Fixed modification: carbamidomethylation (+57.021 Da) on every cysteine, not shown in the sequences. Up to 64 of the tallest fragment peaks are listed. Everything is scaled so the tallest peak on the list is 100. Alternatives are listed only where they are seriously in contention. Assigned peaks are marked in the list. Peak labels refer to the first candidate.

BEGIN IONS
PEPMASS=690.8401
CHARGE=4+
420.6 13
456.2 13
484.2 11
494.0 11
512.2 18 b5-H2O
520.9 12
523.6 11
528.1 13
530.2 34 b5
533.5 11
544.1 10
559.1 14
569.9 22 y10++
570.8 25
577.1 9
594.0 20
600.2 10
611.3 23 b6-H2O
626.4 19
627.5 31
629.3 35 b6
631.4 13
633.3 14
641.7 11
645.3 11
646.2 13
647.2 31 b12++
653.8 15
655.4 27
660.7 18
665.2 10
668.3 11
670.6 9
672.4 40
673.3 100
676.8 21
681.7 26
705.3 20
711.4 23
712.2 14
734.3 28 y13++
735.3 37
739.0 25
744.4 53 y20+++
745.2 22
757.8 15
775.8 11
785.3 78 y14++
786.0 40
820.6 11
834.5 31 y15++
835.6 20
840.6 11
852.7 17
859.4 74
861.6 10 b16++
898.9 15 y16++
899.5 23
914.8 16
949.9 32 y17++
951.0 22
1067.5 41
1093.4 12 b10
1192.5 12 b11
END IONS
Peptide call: ADDDLVSFTEVTDTLVKAPCE[+14.0157]GHVK
Conf.: moderate, 70%
Other possibilities: ADDDLVSFTEVTDTLVKAPCEGHVK[+14.0157] (very low, 5%); something else (very low, 25%)
Positional isomers that this scan does not fully resolve.
Neutral mass: 2759.331 Da

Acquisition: Organism(s): Mus musculus. Experimental condition: strain: Neuro2A; material: cells; extract: anti-FLAG immunoprecipitate, SDS-PAGE separated. The peptides come from proteins digested with trypsin. Instrument of acquisition: LTQ Orbitrap. Fragment m/z values are accurate only to about 0.5.